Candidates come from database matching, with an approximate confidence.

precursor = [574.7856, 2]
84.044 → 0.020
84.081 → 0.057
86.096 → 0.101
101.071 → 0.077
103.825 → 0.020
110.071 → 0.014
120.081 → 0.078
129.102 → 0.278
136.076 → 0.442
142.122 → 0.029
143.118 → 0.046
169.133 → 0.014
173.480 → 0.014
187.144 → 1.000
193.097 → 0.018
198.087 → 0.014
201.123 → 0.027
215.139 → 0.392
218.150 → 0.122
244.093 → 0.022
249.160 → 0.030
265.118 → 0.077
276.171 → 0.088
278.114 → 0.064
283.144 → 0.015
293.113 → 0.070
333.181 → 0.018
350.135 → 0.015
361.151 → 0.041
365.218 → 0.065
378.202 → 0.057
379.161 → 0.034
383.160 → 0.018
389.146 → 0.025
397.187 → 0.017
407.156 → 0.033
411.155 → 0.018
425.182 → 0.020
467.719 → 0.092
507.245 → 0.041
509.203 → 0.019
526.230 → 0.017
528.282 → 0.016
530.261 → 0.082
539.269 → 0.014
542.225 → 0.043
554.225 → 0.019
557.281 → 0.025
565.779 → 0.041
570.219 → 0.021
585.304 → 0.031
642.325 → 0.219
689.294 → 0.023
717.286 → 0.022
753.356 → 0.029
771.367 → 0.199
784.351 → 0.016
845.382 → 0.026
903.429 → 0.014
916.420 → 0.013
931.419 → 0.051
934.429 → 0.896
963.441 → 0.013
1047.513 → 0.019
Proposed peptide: TLYEGGYFKA (99%)
PTMs: none; Elemental formula: C55H77N11O16; Precursor error: +1.5 ppm; Matched intensity: 82%; Bonds covered: 9 of 9; Protein: Ubiquitin-conjugating enzyme E2 R2 (UBE2R2, Q712K3); Species: Homo sapiens
Labelled peaks: 187.144 -> a2; 934.429 -> y8; 136.076 -> Imm-Y; 215.139 -> b2; 642.325 -> y6; 771.367 -> y7; 218.150 -> y2; 86.096 -> Imm-L/I; 467.719 -> y8++; 276.171 -> int(FK); 530.261 -> b9++; 120.081 -> Imm-F; 265.118 -> int(YE-CO); 293.113 -> int(YE); 365.218 -> y3; 278.114 -> int(GGY); 84.081 -> Imm-K-NH3; 378.202 -> b3; 931.419 -> b8; 507.245 -> b4; 565.779 -> prec-H2O++; 407.156 -> int(YEGG); 585.304 -> y5; 753.356 -> y7-H2O; 201.123 -> y2-NH3; 244.093 -> int(EGG); 425.182 -> int(GGYF); 84.044 -> Imm-E-H2O; 1047.513 -> y9; 528.282 -> y4; 784.351 -> b7; 350.135 -> int(YEG); 903.429 -> a8; 916.420 -> y8-H2O

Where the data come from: The sample analysed here came from Homo sapiens. Sample conditions: run type: fraction series; strain: SK-N-MC expressing HLA-A*02:01; material: cells; health: Ewing sarcoma; treatment: interferon gamma; dose: 100 IU/mL; time: 24 h; extract: HLA class I peptides (bb7.2 immunoprecipitation); fraction: 9. Which protease was used? None; the peptides were measured undigested. The mass spectrometer used was Orbitrap Fusion, with HCD as the fragmentation method.